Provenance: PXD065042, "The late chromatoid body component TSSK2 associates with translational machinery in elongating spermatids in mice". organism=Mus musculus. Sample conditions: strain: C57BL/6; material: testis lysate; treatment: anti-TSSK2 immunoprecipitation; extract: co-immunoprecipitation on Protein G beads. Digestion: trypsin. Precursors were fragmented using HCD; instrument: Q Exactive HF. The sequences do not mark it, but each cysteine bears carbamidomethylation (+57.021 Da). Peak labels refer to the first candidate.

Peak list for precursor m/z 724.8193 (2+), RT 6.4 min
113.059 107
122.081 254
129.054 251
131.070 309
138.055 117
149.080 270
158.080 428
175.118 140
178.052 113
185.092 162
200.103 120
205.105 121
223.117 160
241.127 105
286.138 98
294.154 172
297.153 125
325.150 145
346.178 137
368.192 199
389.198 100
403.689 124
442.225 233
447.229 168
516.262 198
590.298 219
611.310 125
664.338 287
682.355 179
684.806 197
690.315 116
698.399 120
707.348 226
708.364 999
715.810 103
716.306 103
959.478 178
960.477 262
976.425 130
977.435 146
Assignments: {"b2": 185.092, "b4-H2O": 325.150, "y1": 175.118, "y7²⁺": 403.689, "p-NH3²⁺": 716.306, "p-H2O²⁺": 715.810, "b3": 286.138}
Proposed sequence: (+42.01)-AATGGGADDESRSGR
How sure: 90%
Elemental formula: C54H89N21O26; Calculated monoisotopic mass: 1447.6288 Da; Error: -3.3 ppm; Intensity explained: 11%; Cleavages seen: 4 of 14; Protein: Ankyrin repeat domain-containing protein 54 (Ankrd54, Q91WK7); Organism: Mus musculus; Neutral mass: 1447.624 Da; Residues whose order the peaks leave open: A1-A2, G4-D8, D9-G14